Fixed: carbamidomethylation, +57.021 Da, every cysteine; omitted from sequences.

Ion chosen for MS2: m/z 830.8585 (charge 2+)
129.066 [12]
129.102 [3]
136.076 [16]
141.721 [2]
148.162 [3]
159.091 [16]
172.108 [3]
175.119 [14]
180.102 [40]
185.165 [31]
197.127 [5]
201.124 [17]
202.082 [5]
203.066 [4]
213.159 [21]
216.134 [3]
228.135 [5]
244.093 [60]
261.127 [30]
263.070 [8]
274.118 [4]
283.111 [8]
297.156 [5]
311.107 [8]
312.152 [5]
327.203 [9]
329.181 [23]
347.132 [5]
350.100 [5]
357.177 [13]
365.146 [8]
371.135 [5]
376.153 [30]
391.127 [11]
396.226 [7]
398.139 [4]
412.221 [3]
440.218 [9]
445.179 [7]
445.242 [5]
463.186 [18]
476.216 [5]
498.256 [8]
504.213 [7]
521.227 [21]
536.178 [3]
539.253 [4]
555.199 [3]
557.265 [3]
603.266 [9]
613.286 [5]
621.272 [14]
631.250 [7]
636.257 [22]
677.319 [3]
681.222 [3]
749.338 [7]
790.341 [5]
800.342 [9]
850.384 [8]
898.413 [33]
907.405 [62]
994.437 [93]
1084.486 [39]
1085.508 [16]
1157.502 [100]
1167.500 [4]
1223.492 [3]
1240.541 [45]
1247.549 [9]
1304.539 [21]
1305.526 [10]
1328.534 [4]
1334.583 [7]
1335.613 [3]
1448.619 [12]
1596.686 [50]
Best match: GADIM[Oxidation]YSGTIDCWR
P(correct): 0.99
Molecular formula: C70H105N19O24S2
Calculated monoisotopic mass: 1659.7021 Da
Mass error: +0.2 ppm
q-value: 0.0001
Source protein: ADP/ATP translocase (slc25a5, Q8JHI0)
Residues: 246-259
Protein's organism: Danio rerio
Order taken from the database: G1-A2, C12-W13
Annotation:
- y1+, 175.119
- y3+, 521.227
- y4+, 636.257
- y5+, 749.338
- y6+, 850.384
- y7+, 907.405
- y8+, 994.437
- y9+, 1157.502
- y10+, 1304.539
- b2+, 129.066
- b3+, 244.093
- b4+, 357.177
- b5+, 504.213
- y10-CH4SO+, 1240.541
- a4+, 329.181
- a5+, 476.216
- internal IM[Oxidation], 261.127
- internal M[Oxidation]Y-CO, 283.111
- internal M[Oxidation]Y, 311.107
- internal DIM[Oxidation], 376.153
- internal M[Oxidation]YS, 398.139
- immonium Y, 136.076
- immonium W, 159.091

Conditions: The sample was obtained from Danio rerio. Sample conditions: material: larval heads. For digestion, trypsin was used. For these measurements the instrument was Q Exactive. The peak lists were processed by MaxQuant, which moves fragments of known charge to their 1+ m/z.